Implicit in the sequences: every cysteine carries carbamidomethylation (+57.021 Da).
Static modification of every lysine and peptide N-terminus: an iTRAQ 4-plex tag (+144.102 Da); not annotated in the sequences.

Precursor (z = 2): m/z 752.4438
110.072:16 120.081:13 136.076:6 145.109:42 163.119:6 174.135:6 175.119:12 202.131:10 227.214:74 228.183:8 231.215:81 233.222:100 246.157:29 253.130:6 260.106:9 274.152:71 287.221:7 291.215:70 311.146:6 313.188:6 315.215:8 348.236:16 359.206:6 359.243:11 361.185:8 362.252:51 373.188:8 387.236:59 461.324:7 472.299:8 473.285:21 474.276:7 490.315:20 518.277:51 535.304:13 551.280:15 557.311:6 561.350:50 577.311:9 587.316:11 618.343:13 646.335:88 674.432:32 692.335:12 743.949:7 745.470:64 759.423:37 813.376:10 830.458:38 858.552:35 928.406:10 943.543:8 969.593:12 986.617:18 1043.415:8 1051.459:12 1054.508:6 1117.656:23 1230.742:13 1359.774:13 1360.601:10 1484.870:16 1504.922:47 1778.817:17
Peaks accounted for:
291.215  y1 +K
362.252  y2 +A
490.315  y3 +Q
561.350  y4 +A
674.432  y5 +L
745.470  y6 +A
858.552  y7 +I
986.617  y8 +Q
1117.656  y9 +M
1230.742  y10 +I
274.152  b1 +E
387.236  b2 +I
518.277  b3 +M
646.335  b4 +Q
759.423  b5 +I
830.458  b6 +A
943.543  b7 +L
472.299  y3-H2O
473.285  y3-NH3
969.593  y8-NH3
246.157  a1
359.243  a2
618.343  a4
260.106  int(MQ)
313.188  int(QIA)
145.109  whole tag
Call: EIMQIALAQAK
Probability correct: 0.99
Also possible: none close
Elemental formula: C61[13C]6H118N16[15N]2O18S | Mass error: -0.2 ppm | Backbone bonds with an ion: 10 of 10 | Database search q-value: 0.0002 | Organism: Neisseria gonorrhoeae | Observed mass: 1502.873 Da | Residues whose order the peaks leave open: none

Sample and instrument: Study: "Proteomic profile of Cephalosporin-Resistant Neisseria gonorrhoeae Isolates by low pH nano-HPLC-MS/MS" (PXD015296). The analysed material came from Neisseria gonorrhoeae. The sample: material: cells; medium: GC agar; time: 20 h growth; extract: whole-cell lysate, tryptic peptides; itraq channels: reference strain ATCC 49226 (114) and three cephalosporin-resistant clinical isolates (115, 116, 117). The protein sample was treated with trypsin for digestion. Instrument | Q Exactive.